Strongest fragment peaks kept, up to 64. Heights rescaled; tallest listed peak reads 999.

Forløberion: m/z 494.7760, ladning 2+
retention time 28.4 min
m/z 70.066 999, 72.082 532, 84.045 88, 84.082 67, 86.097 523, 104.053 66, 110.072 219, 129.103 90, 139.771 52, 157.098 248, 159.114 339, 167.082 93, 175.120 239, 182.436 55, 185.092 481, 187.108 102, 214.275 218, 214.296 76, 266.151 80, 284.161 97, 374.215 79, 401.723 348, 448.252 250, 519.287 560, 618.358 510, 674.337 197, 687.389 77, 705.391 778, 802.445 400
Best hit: VSPSVASSVR
Assignment confidence: 0.99
Other candidates: -
Modifications: none
Calculated mass: 987.5349 Da
Precursor error: +2.6 ppm
Matched intensity: 77%
Bonds covered: 6 of 9
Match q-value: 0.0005
Taxon: Dreissena polymorpha
Assignments:
mz,ion
70.066,immonium P
705.391,y7
519.287,y5
72.082,immonium V
618.358,y6
185.092,internal SP
802.445,y8
401.723,y8 2+
159.114,a2
448.252,y4
157.098,internal SP-CO
175.120,y1
187.108,b2
284.161,b3
167.082,internal SP-H2O
266.151,b3-H2O

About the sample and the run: Origin (species): Dreissena polymorpha. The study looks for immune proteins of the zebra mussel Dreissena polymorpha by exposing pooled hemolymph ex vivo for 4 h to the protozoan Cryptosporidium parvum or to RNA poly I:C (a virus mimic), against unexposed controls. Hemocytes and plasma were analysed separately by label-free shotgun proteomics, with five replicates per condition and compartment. The enzyme used for digestion was trypsin. Mass spectrometer used: Q Exactive HF.